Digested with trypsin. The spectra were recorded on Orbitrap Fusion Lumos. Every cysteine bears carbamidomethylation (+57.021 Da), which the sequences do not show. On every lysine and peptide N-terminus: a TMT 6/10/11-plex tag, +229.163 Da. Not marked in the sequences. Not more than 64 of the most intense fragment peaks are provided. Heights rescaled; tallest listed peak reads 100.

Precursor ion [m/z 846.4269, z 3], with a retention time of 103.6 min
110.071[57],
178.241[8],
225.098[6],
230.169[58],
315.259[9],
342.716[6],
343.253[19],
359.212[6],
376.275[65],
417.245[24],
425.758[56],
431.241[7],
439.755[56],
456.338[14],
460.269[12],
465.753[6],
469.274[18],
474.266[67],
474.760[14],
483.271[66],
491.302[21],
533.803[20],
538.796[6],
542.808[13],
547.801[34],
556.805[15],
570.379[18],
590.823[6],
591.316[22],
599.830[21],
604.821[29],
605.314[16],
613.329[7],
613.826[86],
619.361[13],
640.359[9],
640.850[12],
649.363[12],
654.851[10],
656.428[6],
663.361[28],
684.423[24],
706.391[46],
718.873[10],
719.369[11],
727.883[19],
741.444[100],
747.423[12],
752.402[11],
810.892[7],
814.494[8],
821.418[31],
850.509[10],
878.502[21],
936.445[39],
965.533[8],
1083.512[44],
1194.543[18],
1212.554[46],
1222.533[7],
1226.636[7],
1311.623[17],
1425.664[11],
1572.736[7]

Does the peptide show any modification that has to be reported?
No, there is none to report.

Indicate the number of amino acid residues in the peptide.
Length: 18 residues.

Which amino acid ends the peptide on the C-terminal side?
Lysine, written K.

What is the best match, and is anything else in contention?
IINNGHSFNVEFDDSQDK
Estimated probability: 0.99

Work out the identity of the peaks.
110.071 (Imm-H) | 225.098 (HS internal) | 230.169 (whole tag) | 315.259 (a1) | 343.253 (b1) | 376.275 (y1) | 431.241 (b6-NH3^2) | 439.755 (b6^2) | 456.338 (b2) | 474.266 (b7-H2O^2) | 474.760 (b7-NH3^2) | 483.271 (b7^2) | 491.302 (y2) | 547.801 (b8-H2O^2) | 556.805 (b8^2) | 570.379 (b3) | 604.821 (b9-H2O^2) | 605.314 (b9-NH3^2) | 613.826 (b9^2) | 619.361 (y3) | 654.851 (b10-NH3^2) | 656.428 (a4) | 663.361 (b10^2) | 684.423 (b4) | 706.391 (y4) | 718.873 (b11-H2O^2) | 719.369 (b11-NH3^2) | 727.883 (b11^2) | 741.444 (b5) | 821.418 (y5) | 850.509 (a6) | 878.502 (b6) | 936.445 (y6) | 965.533 (b7) | 1083.512 (y7) | 1194.543 (y8-H2O) | 1212.554 (y8) | 1226.636 (b9) | 1311.623 (y9) | 1425.664 (y10) | 1572.736 (y11)